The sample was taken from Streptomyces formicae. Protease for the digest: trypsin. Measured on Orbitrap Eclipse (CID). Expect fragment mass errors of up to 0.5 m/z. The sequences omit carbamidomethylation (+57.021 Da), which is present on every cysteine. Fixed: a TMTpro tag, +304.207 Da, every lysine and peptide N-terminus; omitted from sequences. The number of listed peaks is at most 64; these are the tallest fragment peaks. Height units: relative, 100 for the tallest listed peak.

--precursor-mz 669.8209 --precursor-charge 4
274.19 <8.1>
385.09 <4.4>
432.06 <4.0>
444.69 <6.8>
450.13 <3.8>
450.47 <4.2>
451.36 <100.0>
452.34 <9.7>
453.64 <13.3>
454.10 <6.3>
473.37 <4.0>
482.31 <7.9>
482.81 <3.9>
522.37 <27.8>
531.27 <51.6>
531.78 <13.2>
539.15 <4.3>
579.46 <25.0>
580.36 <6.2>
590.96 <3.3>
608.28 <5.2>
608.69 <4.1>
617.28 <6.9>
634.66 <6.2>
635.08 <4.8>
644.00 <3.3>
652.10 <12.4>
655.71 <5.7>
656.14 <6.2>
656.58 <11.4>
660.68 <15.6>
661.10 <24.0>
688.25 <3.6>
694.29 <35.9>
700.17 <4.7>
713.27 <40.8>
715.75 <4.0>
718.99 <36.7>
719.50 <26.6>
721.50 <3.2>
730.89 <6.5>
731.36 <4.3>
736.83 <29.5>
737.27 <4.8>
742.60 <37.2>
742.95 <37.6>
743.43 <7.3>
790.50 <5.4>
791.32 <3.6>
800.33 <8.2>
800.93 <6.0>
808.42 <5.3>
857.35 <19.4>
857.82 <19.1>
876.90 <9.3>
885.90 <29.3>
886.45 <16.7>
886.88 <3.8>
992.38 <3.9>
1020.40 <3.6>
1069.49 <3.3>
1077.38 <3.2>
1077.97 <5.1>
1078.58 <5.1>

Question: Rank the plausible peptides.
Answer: SAPDDDRPGDGPDNGPDDGAK (99%)

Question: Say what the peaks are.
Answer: 451.36 y1 | 452.34 y1 isotope | 453.64 y6++ or b6++ | 522.37 y2 | 531.27 b7++ | 579.46 y3 | 580.36 y3 isotope | 694.29 y4 or b11++ | 731.36 y12++ | 742.95 b12++ | 790.50 b5 | 800.33 b13++ | 808.42 y14++ | 857.35 b14++ | 876.90 b15-H2O++ | 885.90 b15++ | 1077.97 b19++

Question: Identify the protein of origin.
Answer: Zn-dependent protease with chaperone function (KY5_2704, A0A291Q7X8), residues 350 to 370.

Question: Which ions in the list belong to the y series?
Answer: y1, y2, y3, y12 and y14.

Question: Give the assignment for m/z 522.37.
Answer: Peak at m/z 522.37, assigned y2: the last 2 residues (AK), charge 1+.